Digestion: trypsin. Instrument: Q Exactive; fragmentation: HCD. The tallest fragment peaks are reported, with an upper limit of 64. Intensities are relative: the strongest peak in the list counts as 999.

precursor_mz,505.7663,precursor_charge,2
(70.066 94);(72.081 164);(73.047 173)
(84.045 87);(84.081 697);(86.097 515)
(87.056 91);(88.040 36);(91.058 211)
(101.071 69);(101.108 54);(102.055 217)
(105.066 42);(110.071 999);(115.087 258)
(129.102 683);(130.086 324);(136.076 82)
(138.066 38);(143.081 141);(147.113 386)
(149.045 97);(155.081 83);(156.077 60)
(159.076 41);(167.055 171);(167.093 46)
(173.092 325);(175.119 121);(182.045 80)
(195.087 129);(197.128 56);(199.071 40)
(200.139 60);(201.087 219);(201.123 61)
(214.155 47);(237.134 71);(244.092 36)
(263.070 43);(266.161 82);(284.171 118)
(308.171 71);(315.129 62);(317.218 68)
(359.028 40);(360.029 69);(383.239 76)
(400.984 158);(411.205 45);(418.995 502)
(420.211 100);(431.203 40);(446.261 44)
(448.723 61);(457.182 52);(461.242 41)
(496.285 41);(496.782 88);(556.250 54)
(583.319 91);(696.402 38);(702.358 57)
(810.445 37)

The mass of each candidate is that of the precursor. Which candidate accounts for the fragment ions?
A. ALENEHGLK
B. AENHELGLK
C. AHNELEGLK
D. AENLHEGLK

Pick D, AENLHEGLK.

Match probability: 0.99
Peak assignments:
ion	m/z
immonium E-H2O	84.045
immonium K-NH3	84.081
immonium L/I	86.097
immonium N	87.056
immonium K	101.108
immonium E	102.055
immonium H	110.071
y1-H2O	129.102
y1-NH3	130.086
y1	147.113
a2	173.092
b2	201.087
b3	315.129
y3	317.218
y4	446.261
y8-H2O^2	461.242
y5	583.319
y6	696.402
y7	810.445